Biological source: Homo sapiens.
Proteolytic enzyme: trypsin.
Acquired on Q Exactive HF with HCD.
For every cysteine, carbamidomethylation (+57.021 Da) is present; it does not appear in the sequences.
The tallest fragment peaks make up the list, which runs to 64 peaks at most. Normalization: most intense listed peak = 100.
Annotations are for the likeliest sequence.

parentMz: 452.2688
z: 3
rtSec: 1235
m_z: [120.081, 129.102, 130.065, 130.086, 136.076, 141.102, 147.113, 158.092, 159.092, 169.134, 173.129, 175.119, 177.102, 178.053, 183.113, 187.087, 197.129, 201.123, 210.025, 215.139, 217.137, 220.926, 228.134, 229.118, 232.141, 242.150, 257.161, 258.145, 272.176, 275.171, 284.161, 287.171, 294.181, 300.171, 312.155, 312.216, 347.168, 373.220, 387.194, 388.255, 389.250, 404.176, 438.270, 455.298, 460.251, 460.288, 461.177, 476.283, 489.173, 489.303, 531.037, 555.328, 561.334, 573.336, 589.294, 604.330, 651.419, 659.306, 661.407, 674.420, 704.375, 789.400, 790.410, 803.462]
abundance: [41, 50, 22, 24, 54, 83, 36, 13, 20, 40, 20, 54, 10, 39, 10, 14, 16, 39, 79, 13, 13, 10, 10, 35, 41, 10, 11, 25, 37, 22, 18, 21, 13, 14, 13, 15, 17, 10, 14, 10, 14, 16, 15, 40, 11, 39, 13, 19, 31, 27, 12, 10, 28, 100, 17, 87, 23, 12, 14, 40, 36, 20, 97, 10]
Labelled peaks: 175.119 y1+ +R | 476.283 y4+ +TSL | 573.336 y5+ +P | 287.171 y5++ | 704.375 y6+ +M | 455.298 b4+ | 651.419 b6+ +PV | 158.092 y1-NH3+ | 555.328 y5-H2O+ | 438.270 b4-NH3+
Top candidate: KVVQPVMPTSLR
Assignment confidence: 0.90
Theoretical neutral mass: 1353.7802 Da
Error: +3.2 ppm
Share of listed intensity explained: 19%
Backbone bonds with an ion: 5 of 11
Taxon: Homo sapiens
Order taken from the database: K1-Q4, P5-V6, T9-L11
Apparently also in the isolation window: IWDTLQK/2 at m/z 452.25, with 147.113 y1+ | 275.171 y2+ | 300.171 b2+ | 388.255 y3+ | 489.303 y4+ | 604.330 y5+ | 790.410 y6+